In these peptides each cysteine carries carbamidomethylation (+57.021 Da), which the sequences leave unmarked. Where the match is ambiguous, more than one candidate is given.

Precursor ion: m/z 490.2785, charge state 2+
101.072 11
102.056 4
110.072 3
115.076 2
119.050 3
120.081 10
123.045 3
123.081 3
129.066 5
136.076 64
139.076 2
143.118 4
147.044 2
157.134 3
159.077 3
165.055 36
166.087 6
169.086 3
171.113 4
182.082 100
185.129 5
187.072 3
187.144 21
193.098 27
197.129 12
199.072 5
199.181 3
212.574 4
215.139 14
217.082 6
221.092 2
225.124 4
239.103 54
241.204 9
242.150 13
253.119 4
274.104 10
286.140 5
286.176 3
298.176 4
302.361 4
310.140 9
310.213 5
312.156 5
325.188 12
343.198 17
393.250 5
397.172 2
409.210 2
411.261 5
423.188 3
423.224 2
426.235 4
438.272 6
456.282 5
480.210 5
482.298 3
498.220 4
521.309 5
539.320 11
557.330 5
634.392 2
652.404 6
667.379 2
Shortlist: {"TLQLTIAGY": "50%", "TIQLTIAGY": "50%"}
Identified fragments (top candidate): 101.072 (immonium Q) | 129.066 (internal AG) | 136.076 (immonium Y) | 157.134 (internal IA-CO) | 182.082 (y1) | 185.129 (internal IA) | 187.144 (a2) | 197.129 (b2-H2O) | 215.139 (b2) | 221.092 (y2-H2O) | 239.103 (y2) | 242.150 (internal LQ) | 286.176 (internal TIA) | 310.140 (y3) | 325.188 (b3-H2O) | 343.198 (b3) | 423.224 (y4) | 438.272 (b4-H2O) | 456.282 (b4) | 539.320 (b5-H2O) | 557.330 (b5) | 652.404 (b6-H2O)

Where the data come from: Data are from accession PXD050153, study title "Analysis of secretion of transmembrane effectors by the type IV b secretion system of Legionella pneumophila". The sample comes from Legionella pneumophila. For digestion, trypsin was used. MS instrument: Q Exactive | fragmentation: HCD.